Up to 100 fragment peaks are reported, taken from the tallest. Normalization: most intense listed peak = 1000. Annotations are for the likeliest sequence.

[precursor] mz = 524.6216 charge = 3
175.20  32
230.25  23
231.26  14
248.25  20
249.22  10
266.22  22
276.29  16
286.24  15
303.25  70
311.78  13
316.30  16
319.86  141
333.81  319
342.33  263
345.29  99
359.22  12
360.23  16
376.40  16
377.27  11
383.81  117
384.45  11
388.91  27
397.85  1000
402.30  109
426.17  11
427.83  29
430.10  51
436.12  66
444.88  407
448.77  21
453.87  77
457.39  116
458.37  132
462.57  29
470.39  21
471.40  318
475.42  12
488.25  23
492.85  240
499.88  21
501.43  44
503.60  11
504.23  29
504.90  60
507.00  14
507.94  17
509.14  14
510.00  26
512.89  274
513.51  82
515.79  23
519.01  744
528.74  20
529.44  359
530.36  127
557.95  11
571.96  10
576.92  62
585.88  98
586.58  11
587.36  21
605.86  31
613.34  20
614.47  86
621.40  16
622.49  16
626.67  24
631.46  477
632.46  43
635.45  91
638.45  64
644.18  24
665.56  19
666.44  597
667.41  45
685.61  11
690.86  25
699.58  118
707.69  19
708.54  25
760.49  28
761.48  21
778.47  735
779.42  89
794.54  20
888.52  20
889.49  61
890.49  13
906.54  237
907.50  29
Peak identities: y1 +R at 175.20, y2 +Q at 303.25, y3 +V at 402.30, y4 +Q at 530.36, y5 +T at 631.46, y6 +F at 778.47, y7 +Q at 906.54, y7^2 at 453.87, y10^2 +LAH at 614.47, b1 +(tmt)-D at 345.29, b2 +L at 458.37, b3 +A at 529.44, b4 +H at 666.44, b4^2 at 333.81, b5 +Q at 794.54, b5^2 at 397.85, b6^2 +F at 471.40, b8^2 +TQ at 585.88, b9^2 +V at 635.45, b10^2 +Q at 699.58, y6-H2O at 760.49, y7-H2O at 888.52, y7-NH3 at 889.49, y7-H2O^2 at 444.88, b7-H2O^2 at 512.89, a3 at 501.43, a4 at 638.45, precursor-H2O^3 at 519.01, y5 M+1 at 632.46, b4 M+1 at 667.41, y6 M+1 at 779.42, y7-NH3 M+1 at 890.49, y7 M+1 at 907.50
Proposed peptide: (tmt)-DLAHQFTQVQR
Confidence: almost certain, 99%
Also possible: -
Theoretical neutral mass: 1570.8419 Da
Matched intensity: 77%
Bonds covered: 10 of 10
Neutral mass: 1570.843 Da

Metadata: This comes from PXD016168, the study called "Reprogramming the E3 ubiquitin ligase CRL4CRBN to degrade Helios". organism=Homo sapiens. Sample details: run type: fraction series; strain: Jurkat; material: cells; health: T-cell acute lymphoblastic leukemia cell line; time: 4 hours; tmt channels: vehicle (DMSO) x3, ALV1 1 µM, ALV2 1 µM; fraction: 15. Digestion was done with trypsin. Run on Orbitrap Fusion Lumos, fragmented with CID. MS2 resolution: low (0.5 m/z tolerance).